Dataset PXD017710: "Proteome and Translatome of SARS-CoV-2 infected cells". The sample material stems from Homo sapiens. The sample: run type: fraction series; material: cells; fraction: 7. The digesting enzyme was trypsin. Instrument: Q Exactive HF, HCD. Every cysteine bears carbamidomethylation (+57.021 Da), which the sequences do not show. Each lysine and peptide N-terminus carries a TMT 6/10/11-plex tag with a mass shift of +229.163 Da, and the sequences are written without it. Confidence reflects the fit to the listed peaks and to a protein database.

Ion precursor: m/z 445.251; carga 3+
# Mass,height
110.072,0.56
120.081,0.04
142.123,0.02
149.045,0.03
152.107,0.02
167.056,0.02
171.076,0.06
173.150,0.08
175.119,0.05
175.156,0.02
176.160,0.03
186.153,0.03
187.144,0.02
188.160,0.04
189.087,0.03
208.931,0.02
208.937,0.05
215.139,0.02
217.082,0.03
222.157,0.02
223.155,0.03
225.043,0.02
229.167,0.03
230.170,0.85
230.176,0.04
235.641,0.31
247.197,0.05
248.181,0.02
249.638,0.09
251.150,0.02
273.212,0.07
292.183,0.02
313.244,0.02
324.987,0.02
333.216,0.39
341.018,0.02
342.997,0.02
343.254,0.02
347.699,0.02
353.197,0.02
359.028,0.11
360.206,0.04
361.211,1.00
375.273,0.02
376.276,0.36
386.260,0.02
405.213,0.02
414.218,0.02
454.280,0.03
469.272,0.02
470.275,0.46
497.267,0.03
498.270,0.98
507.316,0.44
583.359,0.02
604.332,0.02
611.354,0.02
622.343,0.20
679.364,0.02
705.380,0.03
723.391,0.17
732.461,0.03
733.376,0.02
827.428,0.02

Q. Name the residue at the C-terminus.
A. Lysine (K).

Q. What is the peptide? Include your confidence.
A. MHITDMK
Chance of being right: 0.99

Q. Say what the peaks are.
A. 110.07 (immonium H) | 187.14 (IT-CO internal) | 189.09 (TD-CO internal) | 215.14 (IT internal) | 217.08 (TD internal) | 223.16 (HI-CO internal) | 230.17 (whole tag) | 249.64 (b2(2+)) | 251.15 (HI internal) | 333.22 (a1) | 347.70 (b4-H2O(2+)) | 353.20 (y4-H2O(2+)) | 361.21 (b1) | 376.28 (y1) | 405.21 (b5-H2O(2+)) | 414.22 (b5(2+)) | 470.28 (a2) | 498.27 (b2) | 507.32 (y2) | 583.36 (a3) | 604.33 (y3-H2O) | 611.35 (b3) | 622.34 (y3) | 705.38 (y4-H2O) | 723.39 (y4) | 827.43 (b5)

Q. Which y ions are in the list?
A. y1, y2, y3 and y4.

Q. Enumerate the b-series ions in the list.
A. b1, b2, b3 and b5.

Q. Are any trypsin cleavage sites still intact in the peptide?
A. Zero missed sites.

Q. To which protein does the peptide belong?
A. NADH dehydrogenase [ubiquinone] 1 alpha subcomplex subunit 9, mitochondrial (NDUFA9, Q16795), residues 322 to 328.